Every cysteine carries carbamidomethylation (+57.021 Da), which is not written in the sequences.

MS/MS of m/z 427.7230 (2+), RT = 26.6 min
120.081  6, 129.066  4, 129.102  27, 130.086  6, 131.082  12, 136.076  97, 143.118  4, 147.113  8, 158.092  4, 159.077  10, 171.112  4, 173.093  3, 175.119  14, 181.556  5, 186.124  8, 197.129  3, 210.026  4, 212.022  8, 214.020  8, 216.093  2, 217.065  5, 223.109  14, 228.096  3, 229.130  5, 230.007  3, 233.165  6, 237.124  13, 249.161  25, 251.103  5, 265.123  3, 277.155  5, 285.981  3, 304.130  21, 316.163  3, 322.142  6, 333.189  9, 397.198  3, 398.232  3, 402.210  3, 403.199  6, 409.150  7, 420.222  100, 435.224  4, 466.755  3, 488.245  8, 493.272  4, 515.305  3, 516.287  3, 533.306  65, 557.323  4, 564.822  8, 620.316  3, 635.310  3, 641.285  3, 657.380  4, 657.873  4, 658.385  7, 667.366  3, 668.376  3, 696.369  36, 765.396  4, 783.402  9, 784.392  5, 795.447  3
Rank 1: ASYISSAR
Estimated confidence: near certain, 99%
Modifications: none; Theoretical neutral mass: 853.4294 Da; Intensity explained: 68%; Protein's organism: Homo sapiens; Precursor neutral mass: 853.431 Da
Peak labels: y1 (175.119); y3 (333.189); y4 (420.222); y5 (533.306); y6 (696.369); y7 (783.402); b2 (159.077); b3 (322.142); b4 (435.224); y1-NH3 (158.092); y2-NH3 (229.130); y3-NH3 (316.163); y4-H2O (402.210); y4-NH3 (403.199); y7-H2O (765.396); b3-H2O (304.130); a2 (131.082); int SY-CO (223.109); int YI-CO (249.161); int SY (251.103); int YI (277.155); immonium Y (136.076)

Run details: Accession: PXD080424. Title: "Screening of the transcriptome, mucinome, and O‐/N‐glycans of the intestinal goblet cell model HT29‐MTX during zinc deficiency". Sample organism: Homo sapiens. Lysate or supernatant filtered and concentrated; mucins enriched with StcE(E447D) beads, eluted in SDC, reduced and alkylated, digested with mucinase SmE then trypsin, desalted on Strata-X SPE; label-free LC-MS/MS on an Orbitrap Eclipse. The proteins had been digested by trypsin. Fragmentation was carried out by HCD, with Orbitrap Eclipse as the instrument.